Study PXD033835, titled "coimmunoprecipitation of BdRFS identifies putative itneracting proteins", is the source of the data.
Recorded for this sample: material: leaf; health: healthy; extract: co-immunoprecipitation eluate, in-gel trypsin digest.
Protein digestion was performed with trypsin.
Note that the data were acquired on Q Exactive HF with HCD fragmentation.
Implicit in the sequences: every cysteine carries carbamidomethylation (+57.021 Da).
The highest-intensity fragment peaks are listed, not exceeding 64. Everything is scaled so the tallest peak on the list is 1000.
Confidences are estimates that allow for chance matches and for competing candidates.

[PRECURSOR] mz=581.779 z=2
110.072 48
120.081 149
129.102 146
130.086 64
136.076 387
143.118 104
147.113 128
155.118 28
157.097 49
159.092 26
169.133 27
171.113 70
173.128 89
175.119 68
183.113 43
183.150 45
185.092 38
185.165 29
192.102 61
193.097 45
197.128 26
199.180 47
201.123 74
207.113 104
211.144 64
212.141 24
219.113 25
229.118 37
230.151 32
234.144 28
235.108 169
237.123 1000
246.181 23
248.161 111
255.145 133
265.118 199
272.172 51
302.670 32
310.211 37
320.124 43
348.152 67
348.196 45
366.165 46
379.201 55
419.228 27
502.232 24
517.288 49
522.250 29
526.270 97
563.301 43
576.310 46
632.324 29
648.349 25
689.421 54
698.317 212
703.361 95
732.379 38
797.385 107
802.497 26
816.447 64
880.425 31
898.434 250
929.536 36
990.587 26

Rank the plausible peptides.
TYTVGDFMTK
Certainty: very high, 99%

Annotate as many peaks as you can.
120.081 = Imm-F; 129.102 = y1-18; 130.086 = y1-17; 136.076 = Imm-Y; 147.113 = y1; 157.097 = internal VG; 173.128 = internal TV-28; 183.113 = internal TV-18; 201.123 = internal TV; 230.151 = y2-18; 237.123 = a2; 248.161 = y2; 265.118 = b2; 320.124 = internal GDF; 348.152 = b3-18; 366.165 = b3; 379.201 = y3; 522.250 = b5; 526.270 = y4; 698.317 = y6; 797.385 = y7; 880.425 = y8-18; 898.434 = y8

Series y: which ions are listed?
y1, y2, y3, y4, y6, y7 and y8.